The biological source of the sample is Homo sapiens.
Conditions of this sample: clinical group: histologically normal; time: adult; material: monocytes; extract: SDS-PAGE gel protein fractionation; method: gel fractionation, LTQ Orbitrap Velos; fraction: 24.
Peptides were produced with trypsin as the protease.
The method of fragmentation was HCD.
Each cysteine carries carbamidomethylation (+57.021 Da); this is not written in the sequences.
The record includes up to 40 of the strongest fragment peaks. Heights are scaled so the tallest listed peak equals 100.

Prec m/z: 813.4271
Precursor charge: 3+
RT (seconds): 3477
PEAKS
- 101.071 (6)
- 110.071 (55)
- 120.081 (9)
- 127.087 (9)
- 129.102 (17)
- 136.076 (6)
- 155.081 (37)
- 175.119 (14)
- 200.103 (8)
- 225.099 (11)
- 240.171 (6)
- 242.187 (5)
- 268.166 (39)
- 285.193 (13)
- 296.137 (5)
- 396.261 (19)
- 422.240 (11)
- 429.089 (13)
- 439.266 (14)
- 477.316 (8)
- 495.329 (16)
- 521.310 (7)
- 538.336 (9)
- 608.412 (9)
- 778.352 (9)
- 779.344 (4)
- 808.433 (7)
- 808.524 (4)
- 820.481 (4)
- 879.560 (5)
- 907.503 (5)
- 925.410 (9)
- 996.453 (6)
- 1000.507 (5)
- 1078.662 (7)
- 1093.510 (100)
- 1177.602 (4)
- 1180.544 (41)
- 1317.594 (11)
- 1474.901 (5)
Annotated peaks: 175.119: y1 +R | 778.352: y6 | 925.410: y7 +F | 996.453: y8 +A | 1093.510: y9 +P | 1180.544: y10 +S | 1317.594: y11 +H | 1000.507: y18^2 | 439.266: b4 | 538.336: b5 +V | 422.240: b4-NH3 | 521.310: b5-NH3 | 200.103: internal AQ | 225.099: internal HS | 242.187: internal LK | 296.137: internal AHS | 101.071: Q immonium | 110.071: H immonium | 120.081: F immonium
Match: (carb)-PGLKVLSIAQAHSPAFSCEQVR
Posterior probability: 90%
Mass error: +2.4 ppm | Share of listed intensity explained: 58% | Backbone bonds with an ion: 9 of 21 | Protein's organism: Homo sapiens | Neutral mass: 2437.259 Da